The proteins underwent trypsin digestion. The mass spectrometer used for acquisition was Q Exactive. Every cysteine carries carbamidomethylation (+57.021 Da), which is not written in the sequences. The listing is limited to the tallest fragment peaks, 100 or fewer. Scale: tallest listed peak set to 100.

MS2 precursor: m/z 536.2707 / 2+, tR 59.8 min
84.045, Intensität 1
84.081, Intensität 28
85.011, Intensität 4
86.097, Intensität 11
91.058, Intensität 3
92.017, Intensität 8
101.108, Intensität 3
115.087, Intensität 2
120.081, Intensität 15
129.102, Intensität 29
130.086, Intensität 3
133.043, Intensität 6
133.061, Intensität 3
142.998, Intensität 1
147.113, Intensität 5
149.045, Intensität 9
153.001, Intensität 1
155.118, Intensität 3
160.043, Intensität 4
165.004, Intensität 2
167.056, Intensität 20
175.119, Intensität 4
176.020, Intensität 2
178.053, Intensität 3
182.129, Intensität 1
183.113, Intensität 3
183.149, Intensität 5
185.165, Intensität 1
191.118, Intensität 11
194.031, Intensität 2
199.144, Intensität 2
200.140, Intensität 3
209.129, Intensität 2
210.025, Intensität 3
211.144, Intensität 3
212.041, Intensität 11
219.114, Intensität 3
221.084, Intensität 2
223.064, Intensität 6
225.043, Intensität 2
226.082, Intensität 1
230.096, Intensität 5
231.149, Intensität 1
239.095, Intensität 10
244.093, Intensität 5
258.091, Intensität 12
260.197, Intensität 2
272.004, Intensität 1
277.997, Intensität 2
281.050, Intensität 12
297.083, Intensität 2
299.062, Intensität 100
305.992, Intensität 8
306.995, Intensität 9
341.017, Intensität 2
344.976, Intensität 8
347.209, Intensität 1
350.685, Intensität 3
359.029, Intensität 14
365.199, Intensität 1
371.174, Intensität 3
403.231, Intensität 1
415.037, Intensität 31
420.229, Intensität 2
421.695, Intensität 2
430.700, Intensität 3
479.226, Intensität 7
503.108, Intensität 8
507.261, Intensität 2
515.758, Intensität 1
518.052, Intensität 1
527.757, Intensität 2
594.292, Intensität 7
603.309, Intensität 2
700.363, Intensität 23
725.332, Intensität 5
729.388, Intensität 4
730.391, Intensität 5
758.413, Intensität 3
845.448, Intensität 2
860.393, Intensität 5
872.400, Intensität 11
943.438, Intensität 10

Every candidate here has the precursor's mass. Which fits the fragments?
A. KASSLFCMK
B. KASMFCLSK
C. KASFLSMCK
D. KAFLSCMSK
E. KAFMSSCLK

E. Matched b and y ions per candidate: 4 for A, 5 for B, 4 for C, 6 for D and 10 for E.

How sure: 99%
Peaks accounted for: 84.081: imm(K-NH3) | 86.097: imm(L/I) | 101.108: a1 | 120.081: imm(F) | 129.102: y1-H2O | 130.086: y1-NH3 | 133.043: imm(C(cam)) | 147.113: y1 | 182.129: b2-H2O | 183.113: b2-NH3 | 200.140: b2 | 260.197: y2 | 347.209: b3 | 420.229: y3 | 507.261: y4 | 527.757: parent-NH3^2+ | 594.292: y5 | 725.332: y6 | 872.400: y7 | 943.438: y8